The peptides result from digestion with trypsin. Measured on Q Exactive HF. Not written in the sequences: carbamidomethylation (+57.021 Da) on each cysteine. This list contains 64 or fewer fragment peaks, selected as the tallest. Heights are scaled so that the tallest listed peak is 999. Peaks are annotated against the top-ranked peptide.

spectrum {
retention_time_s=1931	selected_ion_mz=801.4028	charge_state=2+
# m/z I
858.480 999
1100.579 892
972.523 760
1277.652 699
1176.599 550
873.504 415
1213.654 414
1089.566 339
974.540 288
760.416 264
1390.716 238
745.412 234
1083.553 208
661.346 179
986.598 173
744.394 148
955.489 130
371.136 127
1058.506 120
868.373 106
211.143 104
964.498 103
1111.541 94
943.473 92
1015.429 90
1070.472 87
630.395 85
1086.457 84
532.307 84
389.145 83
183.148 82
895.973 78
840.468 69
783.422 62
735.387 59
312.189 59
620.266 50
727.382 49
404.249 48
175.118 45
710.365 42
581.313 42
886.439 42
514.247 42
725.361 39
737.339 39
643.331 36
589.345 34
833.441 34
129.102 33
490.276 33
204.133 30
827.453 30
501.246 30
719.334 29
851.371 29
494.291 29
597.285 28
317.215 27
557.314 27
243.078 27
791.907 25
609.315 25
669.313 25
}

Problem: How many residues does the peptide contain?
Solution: Number of residues: 14.

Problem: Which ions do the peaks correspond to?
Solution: 175.118: y1; 490.276: y4; 589.345: y5; 858.480: y8; 972.523: y9; 1100.579: y10; 1213.654: y11; 389.145: b3; 744.394: y7-NH3; 840.468: y8-H2O; 955.489: y9-NH3; 1083.553: y10-NH3; 243.078: b2-H2O; 371.136: b3-H2O; 501.246: int. MQIQ

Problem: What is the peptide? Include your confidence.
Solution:
1) EMQIQNPTAVMIAR, 0.99
Likely also present: IPLTSNTIVEQSLGK (2+, m/z 800.45): 204.133: y2; 211.143: b2; 317.215: y3; 404.249: y4; 532.307: y5; 661.346: y6; 760.416: y7; 974.540: y9